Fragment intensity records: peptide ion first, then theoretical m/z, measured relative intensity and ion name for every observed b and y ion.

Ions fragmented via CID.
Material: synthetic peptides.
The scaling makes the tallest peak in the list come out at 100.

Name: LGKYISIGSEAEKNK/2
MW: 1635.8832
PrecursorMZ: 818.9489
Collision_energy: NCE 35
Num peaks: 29
261.156 5 y2
299.208 6 b3
389.251 6 y3
462.271 36 b4
518.293 4 y4
531.775 3 y10²⁺
575.355 42 b5
589.330 11 y5
662.387 18 b6
669.849 9 y12²⁺
688.875 5 b13²⁺
718.373 6 y6
733.896 25 y13²⁺
745.896 26 b14²⁺
762.407 21 y14²⁺
775.471 38 b7
805.405 12 y7
832.493 6 b8
862.427 79 y8
919.525 4 b9
975.511 26 y9
1048.567 11 b10
1062.543 100 y10
1119.604 5 b11
1175.627 48 y11
1248.647 16 b12
1338.690 29 y12
1376.742 16 b13
1490.785 1 b14

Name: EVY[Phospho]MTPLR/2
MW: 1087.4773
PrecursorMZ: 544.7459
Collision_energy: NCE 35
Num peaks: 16
175.119 10 y1
229.118 5 b2
243.655 2 y4²⁺
288.203 3 y2
385.256 100 y3
430.690 63 y6²⁺
472.148 6 b3
480.225 2 y7²⁺
486.303 29 y4
603.188 2 b4
617.344 11 y5
704.236 3 b5
801.289 2 b6
860.374 26 y6
914.373 3 b7
959.442 4 y7

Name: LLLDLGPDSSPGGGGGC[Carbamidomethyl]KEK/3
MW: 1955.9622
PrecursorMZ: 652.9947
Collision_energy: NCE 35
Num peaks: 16
227.175 6 b2
340.259 2 b3
455.286 7 b4
473.724 2 y10²⁺
560.756 4 y12²⁺
568.370 9 b5
618.270 1 y13²⁺
621.302 3 y5
625.392 21 b6
666.796 25 y14²⁺
695.307 68 y15²⁺
751.849 22 y16²⁺
809.362 36 y17²⁺
865.904 100 y18²⁺
922.446 2 y19²⁺
946.441 1 y10

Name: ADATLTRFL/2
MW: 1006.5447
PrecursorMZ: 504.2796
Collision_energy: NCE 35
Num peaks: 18
187.071 5 b2
258.108 8 b3
279.170 28 y2
359.156 16 b4
365.198 7 b7²⁺
375.729 4 y6²⁺
411.248 14 y7²⁺
435.271 26 y3
438.732 38 b8²⁺
468.761 4 y8²⁺
472.240 46 b5
536.319 100 y4
573.288 9 b6
649.403 55 y5
729.389 53 b7
750.451 24 y6
821.488 16 y7
876.457 31 b8

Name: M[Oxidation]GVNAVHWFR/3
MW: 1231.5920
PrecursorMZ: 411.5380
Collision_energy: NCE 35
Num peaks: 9
304.133 7 b3
323.166 60 y4²⁺
363.174 13 b7²⁺
372.701 20 y5²⁺
465.241 100 y7²⁺
508.267 33 y3
514.775 40 y8²⁺
543.286 40 y9²⁺
645.326 20 y4

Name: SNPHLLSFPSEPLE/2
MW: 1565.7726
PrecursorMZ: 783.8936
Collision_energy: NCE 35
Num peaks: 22
261.145 2 y2
358.197 39 y3
436.194 1 b4
487.240 3 y4
549.278 5 b5
605.299 1 b11²⁺
634.830 2 y11²⁺
653.825 7 b12²⁺
662.362 19 b6
671.325 100 y6
683.356 23 y12²⁺
710.367 15 b13²⁺
749.394 13 b7
818.393 17 y7
896.462 64 b8
905.425 17 y8
993.515 3 b9
1018.509 4 y9
1080.547 4 b10
1131.593 1 y10
1209.590 72 b11
1365.705 2 y12

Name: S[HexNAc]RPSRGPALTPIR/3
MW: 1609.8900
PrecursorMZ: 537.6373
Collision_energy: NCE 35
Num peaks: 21
175.119 18 y1
243.655 5 y4²⁺
384.242 2 y7²⁺
385.256 7 y3
394.206 18 b5²⁺
422.717 6 b6²⁺
447.220 8 b2
486.303 6 y4
490.804 3 y9²⁺
506.762 4 b8²⁺
563.304 4 b9²⁺
582.846 66 y11²⁺
599.388 6 y5
613.828 27 b10²⁺
631.305 3 b4
662.354 4 b11²⁺
670.425 2 y6
718.896 100 b12²⁺
767.477 9 y7
824.499 20 y8
1164.685 1 y11

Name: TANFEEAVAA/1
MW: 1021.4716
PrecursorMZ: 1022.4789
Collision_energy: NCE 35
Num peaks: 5
563.246 2 b5
692.289 4 b6
763.326 15 b7
862.394 100 b8
933.431 86 b9

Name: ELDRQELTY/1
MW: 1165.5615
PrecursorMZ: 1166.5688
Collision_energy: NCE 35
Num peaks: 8
514.262 11 b4
642.321 6 b5
771.363 27 b6
809.415 100 y6
884.447 9 b7
924.442 6 y7
985.495 23 b8
1037.526 30 y8

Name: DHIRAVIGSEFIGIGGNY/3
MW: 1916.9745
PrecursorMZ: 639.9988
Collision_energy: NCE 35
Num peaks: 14
253.093 54 b2
296.124 4 y2
410.167 17 y4
475.264 17 b9²⁺
539.786 25 b10²⁺
580.273 25 y6
669.862 38 b12²⁺
693.357 4 y7
754.915 100 b14²⁺
776.910 8 y15²⁺
783.425 17 b15²⁺
811.936 12 b16²⁺
840.425 4 y8
868.958 83 b17²⁺

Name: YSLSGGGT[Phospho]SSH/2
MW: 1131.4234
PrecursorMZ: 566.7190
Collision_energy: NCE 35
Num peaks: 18
243.109 2 y2
251.103 26 b2
330.141 9 y3
341.613 2 y7²⁺
364.187 5 b3
385.129 4 y8²⁺
441.671 62 y9²⁺
451.219 24 b4
485.187 6 y10²⁺
508.240 25 b5
511.155 5 y4
622.283 2 b7
625.198 25 y6
682.219 89 y7
769.251 100 y8
803.297 2 b8
882.335 46 y9
969.367 10 y10

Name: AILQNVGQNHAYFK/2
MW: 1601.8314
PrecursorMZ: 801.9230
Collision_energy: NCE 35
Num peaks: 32
294.181 12 y2
298.213 3 b3
426.271 4 b4
454.225 2 y7²⁺
457.245 16 y3
482.735 2 y8²⁺
528.282 17 y4
532.270 1 y9²⁺
540.314 9 b5
573.804 2 b11²⁺
589.291 4 y10²⁺
639.382 15 b6
653.320 18 y11²⁺
655.336 8 b12²⁺
665.341 14 y5
696.404 4 b7
709.862 90 y12²⁺
728.870 2 b13²⁺
766.404 7 y13²⁺
779.383 21 y6
824.462 2 b8
907.442 11 y7
938.505 4 b9
964.464 100 y8
1063.532 27 y9
1075.564 15 b10
1146.601 26 b11
1177.575 41 y10
1305.633 7 y11
1309.665 24 b12
1418.718 6 y12
1456.733 12 b13